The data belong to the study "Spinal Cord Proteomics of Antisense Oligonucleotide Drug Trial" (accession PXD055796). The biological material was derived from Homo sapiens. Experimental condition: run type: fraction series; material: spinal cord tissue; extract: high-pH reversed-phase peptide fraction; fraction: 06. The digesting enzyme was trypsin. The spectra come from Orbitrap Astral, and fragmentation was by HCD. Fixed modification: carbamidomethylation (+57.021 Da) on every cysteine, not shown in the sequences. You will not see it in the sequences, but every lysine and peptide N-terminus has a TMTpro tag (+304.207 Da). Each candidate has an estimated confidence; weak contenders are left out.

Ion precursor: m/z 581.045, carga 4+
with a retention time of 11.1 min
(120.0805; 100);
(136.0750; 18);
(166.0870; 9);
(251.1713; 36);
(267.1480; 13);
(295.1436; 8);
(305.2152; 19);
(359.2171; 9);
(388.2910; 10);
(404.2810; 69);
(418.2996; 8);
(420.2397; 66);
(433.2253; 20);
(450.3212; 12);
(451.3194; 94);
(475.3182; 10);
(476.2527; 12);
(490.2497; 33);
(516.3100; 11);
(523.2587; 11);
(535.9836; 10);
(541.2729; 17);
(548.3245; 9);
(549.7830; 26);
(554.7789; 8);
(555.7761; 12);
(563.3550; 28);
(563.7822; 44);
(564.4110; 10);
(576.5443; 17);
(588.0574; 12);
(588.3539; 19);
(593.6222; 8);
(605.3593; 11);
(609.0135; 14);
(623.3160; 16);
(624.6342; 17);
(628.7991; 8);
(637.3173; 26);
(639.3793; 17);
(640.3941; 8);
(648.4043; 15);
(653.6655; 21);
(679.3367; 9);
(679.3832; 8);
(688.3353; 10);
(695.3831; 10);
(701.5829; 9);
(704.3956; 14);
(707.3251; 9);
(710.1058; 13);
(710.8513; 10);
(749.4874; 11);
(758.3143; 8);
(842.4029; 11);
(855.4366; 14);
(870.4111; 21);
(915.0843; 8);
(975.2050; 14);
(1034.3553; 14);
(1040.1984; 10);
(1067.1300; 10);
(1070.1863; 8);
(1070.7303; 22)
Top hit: DPPHNNFFFFDGMK, probability 99%
PTMs: only the fixed ones | Calculated monoisotopic mass: 2320.1596 Da | Backbone bonds with an ion: 9 of 13 | Protein match: SUMO-activating enzyme subunit 1 (SAE1, Q9UBE0) | Protein positions: 322-335 | Taxon: Homo sapiens | Stretches of unproven order: P2-N5, F10-D11
Peak annotations: {"imm F": 120.0805, "y1": 451.3194, "b1": 420.2397, "b7++": 563.7822, "b6++": 490.2497, "b8++": 637.3173, "b12++": 870.4111, "b5++": 433.2253, "cleaved tag": 305.2152, "y3": 639.3793, "parent-H2O++++": 576.5443, "b9++": 710.8513, "internal PPHNNF": 707.3251, "b8-NH3++": 628.7991, "b7-H2O++": 554.7789}